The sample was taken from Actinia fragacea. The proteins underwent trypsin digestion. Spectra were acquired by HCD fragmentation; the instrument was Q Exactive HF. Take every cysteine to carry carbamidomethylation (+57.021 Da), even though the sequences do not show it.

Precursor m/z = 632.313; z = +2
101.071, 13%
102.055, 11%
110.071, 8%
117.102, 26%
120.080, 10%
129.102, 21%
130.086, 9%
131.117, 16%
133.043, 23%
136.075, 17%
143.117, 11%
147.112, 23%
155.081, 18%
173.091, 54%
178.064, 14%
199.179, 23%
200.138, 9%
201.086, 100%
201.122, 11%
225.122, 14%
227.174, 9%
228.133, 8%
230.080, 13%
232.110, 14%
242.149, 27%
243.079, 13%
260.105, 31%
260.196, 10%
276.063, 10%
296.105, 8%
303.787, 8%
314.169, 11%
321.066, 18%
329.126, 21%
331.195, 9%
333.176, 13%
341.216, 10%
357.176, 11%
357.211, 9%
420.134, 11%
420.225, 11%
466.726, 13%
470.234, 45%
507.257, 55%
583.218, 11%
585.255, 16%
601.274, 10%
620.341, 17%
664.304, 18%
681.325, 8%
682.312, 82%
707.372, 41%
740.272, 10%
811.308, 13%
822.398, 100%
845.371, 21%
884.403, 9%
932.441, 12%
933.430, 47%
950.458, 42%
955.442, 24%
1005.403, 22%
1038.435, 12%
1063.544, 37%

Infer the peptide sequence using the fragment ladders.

Precursor m/z 632.313 at 2+ works out to 1262.611 Da neutral mass.

y series, reading in from the C-terminus, initial value water plus a proton (19.018):
y1 147.112: +128.094 = K
y2 260.196: +113.084 = L/I
y3 420.225: +160.029 = C(+57.02)
y4 507.257: +87.032 = S
y5 620.341: +113.084 = L/I
y6 707.372: +87.031 = S
y7 822.398: +115.026 = D
y8 950.458: +128.060 = Q
y9 1063.544: +113.086 = L/I
Gap between the last y ion and the whole peptide (MH+): 200.07 = a gap consistent with A + E

We read the b series from the N-terminus, starting from a proton (1.007):
b2 201.086: +200.079 = a gap consistent with A + E
b3 314.169: +113.083 = L/I

These steps get as far as [200.079]LQDSLSCLK, leaving the gaps open. L stands for leucine or isoleucine, which have the same mass.

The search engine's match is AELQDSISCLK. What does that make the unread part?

AE weighs 200.080, for the gap of 200.079.
Total: 1262.618 Da calculated, 1262.611 Da from the precursor.

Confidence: near certain
Fragment assignments: 147.112 (y1 +K) | 260.196 (y2 +L) | 420.225 (y3 +C) | 507.257 (y4 +S) | 620.341 (y5 +I) | 707.372 (y6 +S) | 822.398 (y7 +D) | 950.458 (y8 +Q) | 1063.544 (y9 +L) | 201.086 (b2 +AE) | 314.169 (b3 +L) | 129.102 (y1-18) | 130.086 (y1-17) | 932.441 (y8-18) | 933.430 (y8-17) | 466.726 (y8-18^2) | 173.091 (a2) | 201.122 (SI internal) | 242.149 (LQ internal) | 357.176 (LQD internal) | 101.071 (immonium Q) | 102.055 (immonium E) | 133.043 (immonium C(cam))